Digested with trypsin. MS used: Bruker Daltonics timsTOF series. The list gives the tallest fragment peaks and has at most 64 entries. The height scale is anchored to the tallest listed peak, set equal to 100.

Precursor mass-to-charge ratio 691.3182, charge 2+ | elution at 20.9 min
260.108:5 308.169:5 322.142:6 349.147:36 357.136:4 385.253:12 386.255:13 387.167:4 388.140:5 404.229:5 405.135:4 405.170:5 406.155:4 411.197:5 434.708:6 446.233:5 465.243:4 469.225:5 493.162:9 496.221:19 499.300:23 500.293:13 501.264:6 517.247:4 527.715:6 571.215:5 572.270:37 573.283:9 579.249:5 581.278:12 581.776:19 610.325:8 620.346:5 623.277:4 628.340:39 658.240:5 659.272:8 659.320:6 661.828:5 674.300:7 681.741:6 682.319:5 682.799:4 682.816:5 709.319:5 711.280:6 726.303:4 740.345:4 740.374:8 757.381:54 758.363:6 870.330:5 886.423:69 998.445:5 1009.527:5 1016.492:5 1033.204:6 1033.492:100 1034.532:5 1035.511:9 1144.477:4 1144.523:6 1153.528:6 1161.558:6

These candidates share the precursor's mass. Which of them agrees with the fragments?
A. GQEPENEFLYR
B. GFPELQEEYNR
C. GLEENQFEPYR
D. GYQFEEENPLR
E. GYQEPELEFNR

Option D. How many b and y ions match? 0 for A, 1 for B, 0 for C, 11 for D and 5 for E.

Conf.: 99%
Fragment matches:
349.147 b3
385.253 y3
434.708 y7-H2O++
496.221 b4
499.300 y4
517.247 y8++
572.270 y9-H2O++
581.278 y9++
610.325 y5-H2O
628.340 y5
682.319 p-H2O++
682.816 p-NH3++
740.345 y6-NH3
757.381 y6
886.423 y7
1033.492 y8
1144.523 y9-NH3
1161.558 y9